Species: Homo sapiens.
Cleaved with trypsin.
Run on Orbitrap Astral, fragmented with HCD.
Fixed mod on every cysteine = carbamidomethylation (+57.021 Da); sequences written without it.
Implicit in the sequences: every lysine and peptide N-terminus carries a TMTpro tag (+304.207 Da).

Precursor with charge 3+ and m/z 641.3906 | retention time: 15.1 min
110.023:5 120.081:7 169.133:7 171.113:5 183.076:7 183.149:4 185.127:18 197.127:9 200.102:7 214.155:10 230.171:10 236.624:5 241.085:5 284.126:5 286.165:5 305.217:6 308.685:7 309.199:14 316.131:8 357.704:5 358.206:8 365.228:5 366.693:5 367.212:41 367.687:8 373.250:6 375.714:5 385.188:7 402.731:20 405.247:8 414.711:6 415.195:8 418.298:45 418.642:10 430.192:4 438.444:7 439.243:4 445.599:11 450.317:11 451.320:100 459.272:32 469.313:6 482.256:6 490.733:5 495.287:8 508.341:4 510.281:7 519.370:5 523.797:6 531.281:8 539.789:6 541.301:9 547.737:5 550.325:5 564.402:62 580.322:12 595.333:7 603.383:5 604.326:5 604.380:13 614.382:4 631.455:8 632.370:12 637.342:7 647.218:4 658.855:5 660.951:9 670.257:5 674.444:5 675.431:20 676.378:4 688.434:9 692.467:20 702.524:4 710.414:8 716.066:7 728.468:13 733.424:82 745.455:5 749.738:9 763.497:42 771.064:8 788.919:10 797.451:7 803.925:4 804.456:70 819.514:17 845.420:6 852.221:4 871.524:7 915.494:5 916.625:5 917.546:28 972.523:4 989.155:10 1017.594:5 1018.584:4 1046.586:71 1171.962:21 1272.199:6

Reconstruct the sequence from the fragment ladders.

The neutral mass is 1921.150 Da for the 3+ precursor at m/z 641.3906.

y series (read from the C-terminus; start 19.018, water plus a proton):
y1 451.320: +432.302 = K(+304.21)
y2 564.402: +113.082 = L/I
y3 692.467: +128.065 = Q
y4 763.497: +71.030 = A
The gap from the last y ion to the whole peptide (MH+) is 1158.66, which corresponds to an unassigned stretch

b-ion ladder, read starting at the N-terminus, from a single proton (1.007):
b1 418.298: +417.291 = L/I with the terminal +304.21
b2 604.380: +186.082 = W
b3 733.424: +129.044 = E
b4 804.456: +71.032 = A
b5 917.546: +113.090 = L/I
b6 1046.586: +129.040 = E

The complement of y 763.497 lies 113.08 from b 1046.586: L/I

For the matched peptide, LWEALEIAQLK, the calculated mass is 1921.153 Da. These steps cannot tell L from I.

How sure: 99%
Identified fragments:
185.127,int(AL)
200.102,int(AQ)
305.217,intact tag
316.131,int(WE)
418.298,b1
451.320,y1
564.402,y2
604.380,b2
675.431,y3-NH3
692.467,y3
733.424,b3
763.497,y4
804.456,b4
917.546,b5
1018.584,a6
1046.586,b6